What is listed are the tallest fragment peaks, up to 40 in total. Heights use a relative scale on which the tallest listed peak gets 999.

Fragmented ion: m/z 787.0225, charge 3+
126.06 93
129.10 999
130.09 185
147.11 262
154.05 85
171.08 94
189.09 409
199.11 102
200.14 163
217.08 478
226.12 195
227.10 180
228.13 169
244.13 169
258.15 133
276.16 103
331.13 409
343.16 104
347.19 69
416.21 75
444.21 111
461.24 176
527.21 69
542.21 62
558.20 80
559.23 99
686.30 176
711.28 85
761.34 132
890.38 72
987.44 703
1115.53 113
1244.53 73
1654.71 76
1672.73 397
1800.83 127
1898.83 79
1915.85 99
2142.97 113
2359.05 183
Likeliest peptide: SENLDKPEESDKPENADNAEK (prob. 0.99)
Modified residues: none
Chemical formula: C95H151N27O43
Mass error: -0.1 ppm
Matched intensity: 93%
Bonds covered: 13 of 20
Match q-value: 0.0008
Protein match: Uncharacterized protein LOC118276713 (LOC118276713, A0A9R0EQH3)
Organism: Spodoptera frugiperda
Precursor neutral mass: 2358.046 Da
Peaks accounted for:
126.06 93 ?
129.10 999 y1-H2O
130.09 185 y1-NH3
147.11 262 y1
154.05 85 ?
171.08 94 ?
189.09 409 a2
199.11 102 int PE-CO
200.14 163 int NL-CO
217.08 478 b2
226.12 195 ?
227.10 180 int PE
228.13 169 int NL
244.13 169 int DK
258.15 133 y2-H2O
276.16 103 y2
331.13 409 b3
343.16 104 int NLD
347.19 69 y3
416.21 75 a4
444.21 111 b4
461.24 176 y4
527.21 69 int PENAD
542.21 62 b5-NH3
558.20 80 int PEESD
559.23 99 b5
686.30 176 int PEESDK
711.28 85 ?
761.34 132 y7
890.38 72 y8
987.44 703 y9
1115.53 113 y10
1244.53 73 b11
1654.71 76 y15-H2O
1672.73 397 y15
1800.83 127 y16
1898.83 79 b17
1915.85 99 y17
2142.97 113 y19
2359.05 183 prec

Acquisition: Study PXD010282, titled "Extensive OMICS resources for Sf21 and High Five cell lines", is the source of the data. The study's record names Spodoptera frugiperda and Trichoplusia ni. Sample details: strain: Sf21; material: cells; extract: tryptic peptides, high pH reversed-phase prefractionated; method: MaxQuant Andromeda peak list, HCD FTMS. Digestion enzyme: trypsin. The software merged each recognised isotope cluster into one peak at charge 1.